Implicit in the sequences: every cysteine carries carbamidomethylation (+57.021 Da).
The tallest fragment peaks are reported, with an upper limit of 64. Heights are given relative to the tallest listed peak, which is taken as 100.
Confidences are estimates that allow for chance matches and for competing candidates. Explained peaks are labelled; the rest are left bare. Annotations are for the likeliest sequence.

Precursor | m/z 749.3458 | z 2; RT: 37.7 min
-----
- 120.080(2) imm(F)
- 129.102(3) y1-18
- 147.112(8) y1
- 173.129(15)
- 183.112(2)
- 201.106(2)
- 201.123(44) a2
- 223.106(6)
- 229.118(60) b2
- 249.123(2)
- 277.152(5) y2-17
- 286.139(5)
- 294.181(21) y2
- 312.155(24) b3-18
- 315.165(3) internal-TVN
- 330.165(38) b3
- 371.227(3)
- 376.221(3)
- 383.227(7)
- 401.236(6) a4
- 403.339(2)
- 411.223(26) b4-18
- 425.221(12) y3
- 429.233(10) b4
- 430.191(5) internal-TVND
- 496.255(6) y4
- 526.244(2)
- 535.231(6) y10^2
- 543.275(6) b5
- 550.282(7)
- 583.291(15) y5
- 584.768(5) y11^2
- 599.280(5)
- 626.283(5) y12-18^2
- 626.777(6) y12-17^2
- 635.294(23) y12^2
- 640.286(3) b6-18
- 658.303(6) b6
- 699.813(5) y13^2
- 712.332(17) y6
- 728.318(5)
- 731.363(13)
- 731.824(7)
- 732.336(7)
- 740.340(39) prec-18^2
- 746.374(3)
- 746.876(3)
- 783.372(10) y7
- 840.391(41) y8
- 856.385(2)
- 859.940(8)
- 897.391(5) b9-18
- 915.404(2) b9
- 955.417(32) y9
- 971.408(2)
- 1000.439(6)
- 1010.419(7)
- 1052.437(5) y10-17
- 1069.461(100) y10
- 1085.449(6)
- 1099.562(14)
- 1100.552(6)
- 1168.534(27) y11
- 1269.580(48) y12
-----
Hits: {"VETVNDGAESAMFK": "99%"}
Mods: none
Chemical formula: C63H100N16O24S
Theoretical neutral mass: 1496.6817 Da
Precursor error: -3.1 ppm
Share of listed intensity explained: 82%
Protein match: Advillin (AVIL, O75366)
Protein positions: 327-340
Observed mass: 1496.677 Da
Residues whose order the peaks leave open: none

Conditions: Sample: Homo sapiens. MS2 fragmentation method: HCD.